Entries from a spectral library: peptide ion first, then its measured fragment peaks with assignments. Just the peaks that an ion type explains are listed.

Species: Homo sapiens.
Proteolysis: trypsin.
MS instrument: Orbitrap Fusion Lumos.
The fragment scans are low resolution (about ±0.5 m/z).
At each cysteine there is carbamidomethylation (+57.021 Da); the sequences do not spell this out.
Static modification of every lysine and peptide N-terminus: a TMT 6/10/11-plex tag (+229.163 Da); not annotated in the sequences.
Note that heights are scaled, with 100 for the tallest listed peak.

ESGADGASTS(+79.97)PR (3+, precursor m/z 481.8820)
272.19 18 y2
314.30 15 y5++
369.29 25 y7-H2O++
373.77 27 b6++
400.33 26 b7-H2O++
409.37 100 b7++
426.81 14 y8-H2O++
439.10 21 y3
475.91 17 p-H2O+++
540.26 34 y4
541.25 5 y4 M+1
574.42 19 b4
577.94 8 b10-H2O++
627.44 82 y5
689.35 15 b5
746.36 20 b6
747.32 5 b6 M+1
817.38 6 b7
Certainty: probable, 95%

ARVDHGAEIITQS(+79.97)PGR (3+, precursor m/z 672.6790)
329.28 24 y3
336.21 100 b4++
398.30 2 y4-H3PO4
404.75 5 b5++
433.30 4 b6++
469.07 8 b7++
524.26 7 b8-H2O++
526.30 5 y5-H3PO4
533.44 39 b8++
589.96 30 b9++
607.21 77 y5-NH3
627.27 19 y6-H3PO4
646.30 22 b10++
725.30 5 y6
740.50 12 y7-H3PO4
761.09 6 b12++
795.68 54 b13-H3PO4++
838.55 4 y7
853.51 8 y8-H3PO4
872.56 4 b15-H3PO4++
921.65 2 b15++
951.50 2 y8
982.55 5 y9-H3PO4
1247.61 20 y12-H3PO4
1248.64 9 y12-H3PO4 M+1
1345.46 7 y12
1346.50 1 y12 M+1
Certainty: confident, 99%

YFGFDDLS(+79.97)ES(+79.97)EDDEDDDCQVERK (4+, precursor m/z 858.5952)
376.32 20 y1
393.36 7 b1
525.03 32 y6++
640.22 39 y8++
643.61 43 b9-H3PO4++ or y3-H2O
744.24 37 b4
877.38 100 y12++
974.50 31 b6
1025.33 81 y14++
1087.55 21 b7
1173.17 11 y16++
1285.68 5 b9-H3PO4
Certainty: confident, 99%

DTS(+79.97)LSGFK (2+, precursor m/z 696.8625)
345.20 35 b1
376.40 20 y1
418.28 10 a2
446.20 20 b2
515.29 40 b3-H3PO4
523.33 12 y2
580.53 30 y3
628.48 41 b4-H3PO4
667.45 35 y4
687.84 100 p-H2O++
715.17 29 b5-H3PO4
780.58 42 y5
795.32 14 b5-H2O
849.44 38 y6-H3PO4
950.78 16 y7-H3PO4
1048.43 11 y7
Certainty: confident, 98%